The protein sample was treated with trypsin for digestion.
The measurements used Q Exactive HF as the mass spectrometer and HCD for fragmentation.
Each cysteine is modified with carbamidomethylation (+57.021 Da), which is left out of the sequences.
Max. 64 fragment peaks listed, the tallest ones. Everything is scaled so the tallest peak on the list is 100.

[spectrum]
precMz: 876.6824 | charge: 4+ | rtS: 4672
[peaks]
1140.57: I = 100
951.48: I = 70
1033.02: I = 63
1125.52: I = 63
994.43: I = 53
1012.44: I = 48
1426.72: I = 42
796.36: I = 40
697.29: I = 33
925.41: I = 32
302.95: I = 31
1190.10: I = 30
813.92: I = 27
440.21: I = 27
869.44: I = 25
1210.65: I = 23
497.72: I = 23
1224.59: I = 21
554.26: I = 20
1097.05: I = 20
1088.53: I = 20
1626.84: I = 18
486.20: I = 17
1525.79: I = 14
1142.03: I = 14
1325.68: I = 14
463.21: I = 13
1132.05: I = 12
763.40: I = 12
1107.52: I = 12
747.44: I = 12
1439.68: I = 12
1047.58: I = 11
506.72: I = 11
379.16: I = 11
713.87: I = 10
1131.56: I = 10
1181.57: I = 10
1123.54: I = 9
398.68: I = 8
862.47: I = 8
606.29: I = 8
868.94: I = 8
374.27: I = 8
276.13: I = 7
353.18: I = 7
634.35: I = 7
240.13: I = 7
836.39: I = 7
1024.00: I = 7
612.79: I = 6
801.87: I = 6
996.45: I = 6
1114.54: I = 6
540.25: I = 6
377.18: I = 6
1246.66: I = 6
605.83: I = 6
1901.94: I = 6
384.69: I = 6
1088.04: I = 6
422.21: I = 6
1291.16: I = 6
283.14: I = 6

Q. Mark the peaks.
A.
374.27	y3
634.35	y5
747.44	y6
862.47	y7
1047.58	y9
1210.65	y10
605.83	y10²⁺
1325.68	y11
1426.72	y12
713.87	y12²⁺
1525.79	y13
763.40	y13²⁺
1626.84	y14
813.92	y14²⁺
1901.94	y16
951.48	y16²⁺
1033.02	y17²⁺
1097.05	y18²⁺
1140.57	y19²⁺
1190.10	y20²⁺
1131.56	y29³⁺
440.21	b4
697.29	b6
796.36	b7
398.68	b7²⁺
925.41	b8
463.21	b8²⁺
1012.44	b9
506.72	b9²⁺
1125.52	b10
1224.59	b11
1439.68	b13
801.87	b14²⁺
868.94	y15-H2O²⁺
869.44	y15-NH3²⁺
1024.00	y17-H2O²⁺
1088.04	y18-H2O²⁺
1088.53	y18-NH3²⁺
1132.05	y19-NH3²⁺
422.21	b4-H2O
994.43	b9-H2O
497.72	b9-H2O²⁺
1107.52	b10-H2O
554.26	b10-H2O²⁺
276.13	internal FQ
377.18	internal FQT
379.16	internal SQY
486.20	internal EPCV

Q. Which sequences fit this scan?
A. [Gln->pyro-Glu]-QAKEPCVESLVSQYFQTVTDYGKDLMEKVK - very strong

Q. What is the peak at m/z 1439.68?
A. The peak at m/z 1439.68 is the ion b13, which here means the first 13 residues (QAKEPCVESLVSQ), charge 1+.

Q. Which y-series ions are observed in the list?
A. y3, y5, y6, y7, y9, y10, y11, y12, y13, y14, y16, y17, y18, y19, y20 and y29.

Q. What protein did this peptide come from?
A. Apolipoprotein A-II (APOA2, P02652), residues 24 to 53.

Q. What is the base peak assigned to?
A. The ion at m/z 1140.57 is y19²⁺, corresponding to the last 19 residues (SQYFQTVTDYGKDLMEKVK), charge 2+.